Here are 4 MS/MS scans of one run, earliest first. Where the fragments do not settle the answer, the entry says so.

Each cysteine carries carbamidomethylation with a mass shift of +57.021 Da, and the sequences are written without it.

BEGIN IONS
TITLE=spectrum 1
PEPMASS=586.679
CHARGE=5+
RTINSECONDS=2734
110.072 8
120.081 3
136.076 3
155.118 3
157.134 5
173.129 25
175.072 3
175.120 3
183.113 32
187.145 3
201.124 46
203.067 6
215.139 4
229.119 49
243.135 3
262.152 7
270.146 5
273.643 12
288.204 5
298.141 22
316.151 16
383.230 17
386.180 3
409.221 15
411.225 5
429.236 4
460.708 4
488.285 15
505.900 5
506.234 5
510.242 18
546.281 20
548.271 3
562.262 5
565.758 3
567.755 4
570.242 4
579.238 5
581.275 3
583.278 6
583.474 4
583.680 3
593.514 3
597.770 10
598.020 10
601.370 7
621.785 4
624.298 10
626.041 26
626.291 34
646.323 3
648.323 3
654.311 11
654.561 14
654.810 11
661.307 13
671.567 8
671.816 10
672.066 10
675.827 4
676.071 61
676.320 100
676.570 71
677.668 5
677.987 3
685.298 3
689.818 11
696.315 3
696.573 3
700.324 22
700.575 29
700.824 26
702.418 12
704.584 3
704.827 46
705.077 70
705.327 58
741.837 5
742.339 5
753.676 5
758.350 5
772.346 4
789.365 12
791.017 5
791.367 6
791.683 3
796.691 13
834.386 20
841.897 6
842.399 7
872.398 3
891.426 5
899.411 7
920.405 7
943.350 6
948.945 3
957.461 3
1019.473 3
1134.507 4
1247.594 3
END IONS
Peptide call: IDSLLEN[+0.9840]DRQQTHMLDVMQDHFSR
Reliability: 35%
Alternatives: IDSLLENDRQQ[+0.9840]THMLDVMQDHFSR (confidence 30%); IDSLLENDRQ[+0.9840]QTHMLDVMQDHFSR (confidence 30%)
Source protein: Clusterin (CLU, P10909)
Species: Homo sapiens
Fragment matches, taking the likeliest candidate:
110.072: imm(H)
120.081: imm(F)
175.120: y1
201.124: a2
229.119: b2
262.152: y2
273.643: y4 2+
298.141: b3-H2O
316.151: b3
386.180: y6-H2O 2+
409.221: y3
411.225: b4-H2O
429.236: b4
460.708: y7 2+
505.900: y12 3+
506.234: y12 3+ 13C
510.242: y8 2+
546.281: y4
567.755: y9 2+
583.278: precursor-NH3 5+
583.474: precursor-NH3 5+ 13C
583.680: precursor-NH3 5+ 13C2
624.298: y10 2+
648.323: b11-H2O 2+
661.307: y5
689.818: y11 2+
753.676: y18 3+
758.350: y12 2+
772.346: y6-NH3
789.365: y6
796.691: y19 3+
834.386: y20 3+
841.897: b14 2+
842.399: b14 2+ 13C
920.405: y7
1019.473: y8
1134.507: y9
1247.594: y10

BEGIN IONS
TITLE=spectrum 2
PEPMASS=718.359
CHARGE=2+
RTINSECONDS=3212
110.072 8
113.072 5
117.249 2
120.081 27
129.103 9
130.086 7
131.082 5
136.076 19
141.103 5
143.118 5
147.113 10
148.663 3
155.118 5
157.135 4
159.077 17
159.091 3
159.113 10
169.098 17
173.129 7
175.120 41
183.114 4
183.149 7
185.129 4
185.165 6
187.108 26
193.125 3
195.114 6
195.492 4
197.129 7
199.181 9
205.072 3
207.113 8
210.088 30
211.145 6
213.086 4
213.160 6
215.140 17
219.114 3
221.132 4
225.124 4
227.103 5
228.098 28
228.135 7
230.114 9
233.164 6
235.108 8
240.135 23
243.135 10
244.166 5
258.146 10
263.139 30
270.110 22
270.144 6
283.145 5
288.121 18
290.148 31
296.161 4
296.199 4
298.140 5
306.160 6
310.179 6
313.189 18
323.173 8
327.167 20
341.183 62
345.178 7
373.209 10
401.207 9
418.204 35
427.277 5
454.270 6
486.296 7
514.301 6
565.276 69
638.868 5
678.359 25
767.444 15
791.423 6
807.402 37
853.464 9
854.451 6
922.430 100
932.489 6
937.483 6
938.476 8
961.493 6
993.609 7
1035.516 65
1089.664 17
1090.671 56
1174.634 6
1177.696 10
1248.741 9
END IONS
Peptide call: [+42.0106]-ASSIIDELFQDR
Reliability: 99%
Modified residues: acetylation on the N-terminus
Backbone bonds with an ion: 9 of 11
Source protein: Clusterin (CLU, P10909)
Species: Homo sapiens
Fragment matches:
120.081: imm(F)
175.120: y1
270.110: b3-H2O
288.121: b3
290.148: y2
373.209: a4
401.207: b4
418.204: y3
565.276: y4
678.359: y5
807.402: y6
922.430: y7
1035.516: y8

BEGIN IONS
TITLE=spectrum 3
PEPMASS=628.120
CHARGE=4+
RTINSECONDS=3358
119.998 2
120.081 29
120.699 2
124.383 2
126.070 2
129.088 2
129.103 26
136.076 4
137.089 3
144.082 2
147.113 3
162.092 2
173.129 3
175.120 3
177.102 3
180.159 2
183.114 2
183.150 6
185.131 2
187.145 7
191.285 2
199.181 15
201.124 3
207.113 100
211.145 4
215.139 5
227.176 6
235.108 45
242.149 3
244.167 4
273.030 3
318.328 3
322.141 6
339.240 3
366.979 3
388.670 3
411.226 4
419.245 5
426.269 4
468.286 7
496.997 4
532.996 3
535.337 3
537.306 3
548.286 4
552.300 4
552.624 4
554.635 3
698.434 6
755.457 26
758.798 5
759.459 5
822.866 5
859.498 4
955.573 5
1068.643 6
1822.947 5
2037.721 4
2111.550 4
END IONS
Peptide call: SFSPLKEPLTIQVLTVGNALRPK picked at isotope +1
Reliability: 90%
Modified residues: none
Backbone bonds with an ion: 7 of 22
Source protein: A disintegrin and metalloproteinase with thrombospondin motifs 1 (ADAMTS1, Q9UHI8)
Species: Homo sapiens
Fragment matches:
120.081: imm(F)
129.103: y1-H2O
147.113: y1
173.129: TV-CO internal
183.114: TV-H2O internal
183.150: PL-CO internal
185.131: AL internal
187.145: LT-CO internal
201.124: TV internal
207.113: a2
211.145: PL internal
215.139: LT internal
235.108: b2
242.149: IQ internal
244.167: y2
322.141: b3
339.240: PLK internal
468.286: PLKE internal
698.434: y6
755.457: y7
758.798: y21 3+
955.573: y9

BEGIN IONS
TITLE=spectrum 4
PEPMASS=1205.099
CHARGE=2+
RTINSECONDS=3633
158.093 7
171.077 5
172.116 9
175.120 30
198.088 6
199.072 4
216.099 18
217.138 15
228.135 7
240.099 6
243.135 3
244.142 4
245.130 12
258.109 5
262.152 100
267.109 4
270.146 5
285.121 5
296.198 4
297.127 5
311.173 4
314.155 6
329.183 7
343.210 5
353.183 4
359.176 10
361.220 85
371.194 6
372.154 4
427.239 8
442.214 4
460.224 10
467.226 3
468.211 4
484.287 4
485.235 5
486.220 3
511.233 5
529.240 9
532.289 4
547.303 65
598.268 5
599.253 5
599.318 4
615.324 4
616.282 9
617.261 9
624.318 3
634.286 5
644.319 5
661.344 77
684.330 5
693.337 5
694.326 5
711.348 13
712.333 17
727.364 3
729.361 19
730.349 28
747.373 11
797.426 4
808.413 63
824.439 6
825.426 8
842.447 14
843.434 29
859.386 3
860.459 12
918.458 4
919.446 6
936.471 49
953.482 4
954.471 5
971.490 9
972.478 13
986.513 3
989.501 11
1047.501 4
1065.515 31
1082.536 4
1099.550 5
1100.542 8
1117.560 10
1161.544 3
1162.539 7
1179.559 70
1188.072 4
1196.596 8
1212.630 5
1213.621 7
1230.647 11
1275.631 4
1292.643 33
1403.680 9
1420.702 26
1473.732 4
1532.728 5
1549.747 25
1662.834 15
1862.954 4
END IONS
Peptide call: MLNTSSLLEQLNEQFNWVSR
Reliability: 99%
Modified residues: none
Backbone bonds with an ion: 18 of 19
Source protein: Clusterin (CLU, P10909)
Species: Homo sapiens
Fragment matches:
158.093: y1-NH3
175.120: y1
198.088: NT-H2O internal
216.099: NT internal
217.138: a2
228.135: LN internal
240.099: EQ-H2O internal
243.135: LE internal
244.142: y2-H2O
245.130: b2
258.109: EQ internal
262.152: y2
311.173: LNT-H2O internal
329.183: LNT internal
343.210: y3-H2O
353.183: LEQ-H2O internal
359.176: b3
361.220: y3
371.194: LEQ internal
372.154: NEQ internal
442.214: b4-H2O
460.224: b4
485.235: EQLN internal
529.240: b5-H2O
547.303: y4
616.282: b6-H2O
617.261: b6-NH3
634.286: b6
644.319: y5-NH3
661.344: y5
729.361: b7-H2O
730.349: b7-NH3
747.373: b7
808.413: y6
842.447: b8-H2O
843.434: b8-NH3
860.459: b8
918.458: y7-H2O
919.446: y7-NH3
936.471: y7
971.490: b9-H2O
972.478: b9-NH3
989.501: b9
1047.501: y8-H2O
1065.515: y8
1099.550: b10-H2O
1100.542: b10-NH3
1117.560: b10
1161.544: y9-H2O
1162.539: y9-NH3
1179.559: y9
1196.596: precursor-NH3 2+
1212.630: b11-H2O
1213.621: b11-NH3
1230.647: b11
1292.643: y10
1403.680: y11-NH3
1420.702: y11
1473.732: b13
1532.728: y12-NH3
1549.747: y12
1662.834: y13
1862.954: y15

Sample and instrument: The biological source of the sample is Homo sapiens. Cleavage enzyme: trypsin. Fragment ions were generated by HCD.